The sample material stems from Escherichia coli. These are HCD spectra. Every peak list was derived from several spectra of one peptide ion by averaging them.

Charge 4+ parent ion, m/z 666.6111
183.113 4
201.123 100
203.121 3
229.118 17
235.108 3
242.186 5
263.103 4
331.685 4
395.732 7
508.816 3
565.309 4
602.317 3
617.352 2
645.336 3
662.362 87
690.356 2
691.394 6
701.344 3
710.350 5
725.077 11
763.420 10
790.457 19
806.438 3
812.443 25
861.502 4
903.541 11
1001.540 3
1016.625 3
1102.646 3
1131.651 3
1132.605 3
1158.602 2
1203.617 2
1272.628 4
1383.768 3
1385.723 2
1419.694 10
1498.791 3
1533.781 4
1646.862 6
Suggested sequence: DIFDTGIRPITMATDLLKPGGYLR
Assignment confidence: 0.90
Mods: none; Elemental formula: C120H195N31O35S; Calculated monoisotopic mass: 2662.4153 Da; Cleavages seen: 10 of 23; Order not fixed by the main ion series: D1-I2, G6-T14, G20-R24
Peaks accounted for:
a2 201.123
y6 662.362
y22+++ 812.443
y7 790.457
b2 229.118
y20+++ 725.077
y8 903.541
y21+++ 763.420
y7++ 395.732
y19+++ 691.394
int LK 242.186
int FD 263.103
y6++ 331.685
y5 565.309
b18++ 1001.540
y10 1131.651
y9++ 508.816
int FD-CO 235.108
y6-NH3 645.336
y9 1016.625